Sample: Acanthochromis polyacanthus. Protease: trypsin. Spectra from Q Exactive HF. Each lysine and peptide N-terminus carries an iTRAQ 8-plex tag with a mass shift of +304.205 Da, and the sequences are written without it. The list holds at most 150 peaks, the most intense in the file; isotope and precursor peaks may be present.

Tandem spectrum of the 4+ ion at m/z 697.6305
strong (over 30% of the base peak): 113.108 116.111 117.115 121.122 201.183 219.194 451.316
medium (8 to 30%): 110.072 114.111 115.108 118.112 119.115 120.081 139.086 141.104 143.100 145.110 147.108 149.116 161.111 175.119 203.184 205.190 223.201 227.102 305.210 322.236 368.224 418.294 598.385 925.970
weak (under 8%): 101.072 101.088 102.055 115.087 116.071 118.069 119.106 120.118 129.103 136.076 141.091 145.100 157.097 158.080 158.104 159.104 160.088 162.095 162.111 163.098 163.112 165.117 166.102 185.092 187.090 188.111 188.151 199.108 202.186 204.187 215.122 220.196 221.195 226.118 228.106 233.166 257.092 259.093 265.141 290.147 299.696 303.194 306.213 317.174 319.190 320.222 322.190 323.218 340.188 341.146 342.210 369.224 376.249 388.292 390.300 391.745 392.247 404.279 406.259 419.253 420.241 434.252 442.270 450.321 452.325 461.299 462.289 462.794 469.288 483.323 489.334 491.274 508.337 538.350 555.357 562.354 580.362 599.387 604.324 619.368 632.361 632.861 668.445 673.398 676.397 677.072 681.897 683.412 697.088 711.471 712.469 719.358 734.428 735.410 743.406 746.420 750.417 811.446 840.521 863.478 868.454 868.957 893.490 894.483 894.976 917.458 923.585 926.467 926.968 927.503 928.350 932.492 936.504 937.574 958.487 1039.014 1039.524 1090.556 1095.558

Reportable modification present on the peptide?
No, there is none to report.

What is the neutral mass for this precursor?
M = (m/z − 1.00728) × 4 = 2786.493 Da.

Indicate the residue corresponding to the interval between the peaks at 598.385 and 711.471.
Measured gap 113.086 versus residue mass 113.084: a match to leucine or isoleucine (L/I).

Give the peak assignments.
451.316  y1
598.385  y2
299.696  y2^2
711.471  y3
840.521  y4
937.574  y5
469.288  y5^2
434.252  b1
491.274  b2
923.585  b3
462.289  b3^2
632.361  b6^2
681.897  b7^2
746.420  b8^2
868.454  b10^2
925.970  b11^2
1039.014  b13^2
1095.558  b14^2
406.259  a1
101.072  immonium Q
102.055  immonium E
113.108  reporter
114.111  reporter
115.108  reporter
116.111  reporter
117.115  reporter
118.112  reporter
119.106  reporter
119.115  reporter
120.118  reporter
121.122  reporter
462.794  b3^2 iso1
599.387  y2 iso1
632.861  b6^2 iso1
712.469  y3 iso1
868.957  b10^2 iso1
926.467  b11^2 iso1
926.968  b11^2 iso2
1039.524  b13^2 iso1

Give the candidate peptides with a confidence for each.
{"EGKPQDVEEDDPELFK": "90%"}

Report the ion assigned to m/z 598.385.
m/z 598.385 represents y2, namely the last 2 residues (FK), charge 1+.

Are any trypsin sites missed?
Missed cleavages: none.